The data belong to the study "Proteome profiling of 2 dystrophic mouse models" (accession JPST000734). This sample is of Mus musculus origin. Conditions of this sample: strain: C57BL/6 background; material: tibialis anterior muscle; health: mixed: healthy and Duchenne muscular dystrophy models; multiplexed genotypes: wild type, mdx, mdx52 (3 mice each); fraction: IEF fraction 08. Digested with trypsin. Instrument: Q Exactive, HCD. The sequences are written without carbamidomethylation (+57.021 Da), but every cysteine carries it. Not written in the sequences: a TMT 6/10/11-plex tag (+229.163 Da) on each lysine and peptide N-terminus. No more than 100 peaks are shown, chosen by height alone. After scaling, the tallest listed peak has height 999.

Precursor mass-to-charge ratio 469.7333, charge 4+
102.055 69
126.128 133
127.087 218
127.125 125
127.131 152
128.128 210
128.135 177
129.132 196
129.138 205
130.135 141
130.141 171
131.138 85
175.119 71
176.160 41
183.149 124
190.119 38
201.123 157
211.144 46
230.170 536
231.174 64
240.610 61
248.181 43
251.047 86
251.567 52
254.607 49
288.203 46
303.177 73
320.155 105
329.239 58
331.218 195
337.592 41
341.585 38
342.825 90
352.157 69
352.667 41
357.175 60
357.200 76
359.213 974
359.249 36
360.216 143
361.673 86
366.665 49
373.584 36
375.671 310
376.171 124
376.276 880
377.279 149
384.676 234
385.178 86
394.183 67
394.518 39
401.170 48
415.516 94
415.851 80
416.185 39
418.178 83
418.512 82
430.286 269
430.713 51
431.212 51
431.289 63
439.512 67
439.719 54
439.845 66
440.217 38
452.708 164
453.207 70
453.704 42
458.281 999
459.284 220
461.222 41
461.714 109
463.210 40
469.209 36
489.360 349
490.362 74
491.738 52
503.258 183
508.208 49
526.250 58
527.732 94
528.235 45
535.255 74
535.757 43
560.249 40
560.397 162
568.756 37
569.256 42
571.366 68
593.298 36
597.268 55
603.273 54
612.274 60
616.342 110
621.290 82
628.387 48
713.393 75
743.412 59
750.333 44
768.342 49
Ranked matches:
1. EVLGDSGEM(+15.99)DALK + a potassium ion in place of a proton (+37.956 Da) (site open), probability 0.90
Protein match: Sodium channel protein type 4 subunit alpha (Scn4a, Q9ER60)
Protein positions: 1680-1692
Marked peaks: 376.276 [y1], 489.360 [y2], 560.397 [y3], 430.713 [y5²⁺], 359.213 [b1], 458.281 [b2], 571.366 [b3], 628.387 [b4], 743.412 [b5], 359.249 [y1-NH3], 331.218 [a1], 430.286 [a2], 102.055 [imm. E], 230.170 [cleaved tag], 126.128 [reporter ion], 127.125 [reporter ion], 127.131 [reporter ion], 128.128 [reporter ion], 128.135 [reporter ion], 129.132 [reporter ion], 129.138 [reporter ion], 130.135 [reporter ion], 130.141 [reporter ion], 131.138 [reporter ion], 231.174 [cleaved tag iso1], 360.216 [b1 iso1], 377.279 [y1 iso1], 431.212 [y5²⁺ iso1], 431.289 [a2 iso1], 459.284 [b2 iso1], 490.362 [y2 iso1]